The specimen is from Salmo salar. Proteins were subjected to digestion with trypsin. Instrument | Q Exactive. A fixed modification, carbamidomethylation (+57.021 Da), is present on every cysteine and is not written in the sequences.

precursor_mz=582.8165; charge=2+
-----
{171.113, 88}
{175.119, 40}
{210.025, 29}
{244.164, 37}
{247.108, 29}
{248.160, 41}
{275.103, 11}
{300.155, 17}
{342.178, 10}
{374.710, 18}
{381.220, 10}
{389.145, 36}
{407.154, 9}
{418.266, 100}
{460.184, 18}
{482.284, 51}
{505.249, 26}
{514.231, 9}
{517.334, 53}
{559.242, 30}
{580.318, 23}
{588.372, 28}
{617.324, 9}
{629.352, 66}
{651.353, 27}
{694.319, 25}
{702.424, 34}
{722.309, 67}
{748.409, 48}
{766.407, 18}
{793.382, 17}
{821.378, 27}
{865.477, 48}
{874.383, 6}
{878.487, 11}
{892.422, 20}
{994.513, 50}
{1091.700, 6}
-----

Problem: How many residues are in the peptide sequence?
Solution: Residues: 11.

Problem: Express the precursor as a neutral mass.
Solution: It is 1163.618 Da, since (m/z − 1.00728) × 2 gives that value.

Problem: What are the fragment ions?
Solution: y(2) = 248.160, y(4) = 418.266, y(5) = 517.334, y(6) = 588.372, y(8) = 865.477, y(9) = 994.513, b(2) = 171.113, b(3) = 300.155, internal NAVG = 342.178, internal EYN-H2O = 389.145, internal EYN = 407.154

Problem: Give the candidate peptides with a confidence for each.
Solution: AVEYNAVGLTK - high

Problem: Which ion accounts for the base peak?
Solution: The signal at m/z 418.266 corresponds to y(4), namely the last 4 residues (GLTK), charge 1+.

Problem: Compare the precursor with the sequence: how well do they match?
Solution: m/z (calc) = 582.8166; error = -0.2 ppm.

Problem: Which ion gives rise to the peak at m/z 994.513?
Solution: Ion: y(9). m/z: 994.513. Corresponds to the last 9 residues (EYNAVGLTK), charge 1+.

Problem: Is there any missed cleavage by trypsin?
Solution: None were missed.